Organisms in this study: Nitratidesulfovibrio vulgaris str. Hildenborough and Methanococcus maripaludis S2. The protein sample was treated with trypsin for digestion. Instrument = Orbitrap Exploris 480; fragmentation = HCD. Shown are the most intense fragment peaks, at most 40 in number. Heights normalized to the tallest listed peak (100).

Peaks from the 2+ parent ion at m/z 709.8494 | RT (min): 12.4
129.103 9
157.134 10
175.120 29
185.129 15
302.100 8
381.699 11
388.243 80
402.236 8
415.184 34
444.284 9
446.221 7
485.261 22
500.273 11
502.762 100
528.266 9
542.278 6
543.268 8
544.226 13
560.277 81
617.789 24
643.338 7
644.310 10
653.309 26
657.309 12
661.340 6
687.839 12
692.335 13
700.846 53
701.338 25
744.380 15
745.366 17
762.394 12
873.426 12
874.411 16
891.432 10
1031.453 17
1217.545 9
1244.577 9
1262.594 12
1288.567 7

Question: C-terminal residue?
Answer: The residue is arginine (R).

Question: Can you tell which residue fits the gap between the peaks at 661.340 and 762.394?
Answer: The residue matching the gap of 101.054 is threonine (T), residue mass 101.048.

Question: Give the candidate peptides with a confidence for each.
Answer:
- IADDLETTGN[Deamidated]GRR, 98%

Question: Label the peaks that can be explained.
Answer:
* 157.134 = a2+
* 175.120 = y1+
* 185.129 = b2+
* 302.100 = int ADD
* 381.699 = y7++
* 388.243 = y3+
* 415.184 = b4+
* 446.221 = y8++
* 485.261 = y4-H2O+
* 500.273 = a5+
* 502.762 = y9++
* 528.266 = b5+
* 543.268 = y5-NH3+
* 560.277 = y10++
* 617.789 = y11++
* 643.338 = y6-H2O+
* 644.310 = y6-NH3+
* 653.309 = y12++
* 657.309 = b6+
* 661.340 = y6+
* 700.846 = p-H2O++
* 701.338 = p-NH3++
* 744.380 = y7-H2O+
* 745.366 = y7-NH3+
* 762.394 = y7+
* 873.426 = y8-H2O+
* 874.411 = y8-NH3+
* 891.432 = y8+
* 1031.453 = b10+
* 1217.545 = y11-NH3+
* 1244.577 = b12+
* 1288.567 = y12-NH3+

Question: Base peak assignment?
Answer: The peak at m/z 502.762 comes from y9++, that is, the last 9 residues (LETTGNGRR), charge 2+.

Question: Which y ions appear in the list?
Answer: y1, y3, y6, y7, y8, y9, y10, y11 and y12.

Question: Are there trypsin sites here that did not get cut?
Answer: It contains 1, located after R12.